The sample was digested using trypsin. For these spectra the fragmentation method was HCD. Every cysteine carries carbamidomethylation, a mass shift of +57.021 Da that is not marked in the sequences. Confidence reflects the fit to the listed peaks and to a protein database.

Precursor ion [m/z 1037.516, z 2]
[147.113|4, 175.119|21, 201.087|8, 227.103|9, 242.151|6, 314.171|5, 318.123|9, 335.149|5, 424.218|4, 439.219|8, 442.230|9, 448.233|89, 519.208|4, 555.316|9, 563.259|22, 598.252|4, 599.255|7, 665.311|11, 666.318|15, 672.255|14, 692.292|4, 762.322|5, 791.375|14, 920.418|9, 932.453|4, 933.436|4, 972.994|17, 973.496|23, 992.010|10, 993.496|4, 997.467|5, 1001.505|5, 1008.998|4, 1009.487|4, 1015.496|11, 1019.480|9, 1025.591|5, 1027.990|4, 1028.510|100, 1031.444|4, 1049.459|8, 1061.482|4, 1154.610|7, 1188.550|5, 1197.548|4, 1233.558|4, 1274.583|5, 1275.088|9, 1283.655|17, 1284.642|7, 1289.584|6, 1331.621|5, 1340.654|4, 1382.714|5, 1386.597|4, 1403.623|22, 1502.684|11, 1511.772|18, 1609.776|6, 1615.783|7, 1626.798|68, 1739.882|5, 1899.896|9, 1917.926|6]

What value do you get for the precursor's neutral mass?
The value is 2073.017 Da, the product of (m/z − 1.00728) and 2.

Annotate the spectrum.
  175.12 y_1
  201.09 b_2
  242.15 internal-IQ
  314.17 b_3
  318.12 y_2-NH3
  335.15 y_2
  424.22 b_4-H2O
  442.23 b_4
  448.23 y_3
  555.32 b_5
  563.26 y_4
  692.29 y_5
  791.38 y_6
  920.42 y_7
  972.99 y_16²⁺
  973.50 y_16²⁺ iso1
  1028.51 parent-H2O²⁺
  1031.44 y_8-H2O
  1049.46 y_8
  1154.61 b_10
  1188.55 y_9-NH3
  1283.66 b_11
  1289.58 y_10-NH3
  1382.71 b_12
  1403.62 y_11-NH3
  1502.68 y_12-NH3
  1511.77 b_13
  1609.78 b_14-NH3
  1615.78 y_13-NH3
  1626.80 b_14
  1739.88 b_15
  1899.90 b_16

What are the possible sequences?
* EAIQLVNTREEVEDLCR | 99%

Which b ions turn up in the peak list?
b2, b3, b4, b5, b10, b11, b12, b13, b14, b15 and b16.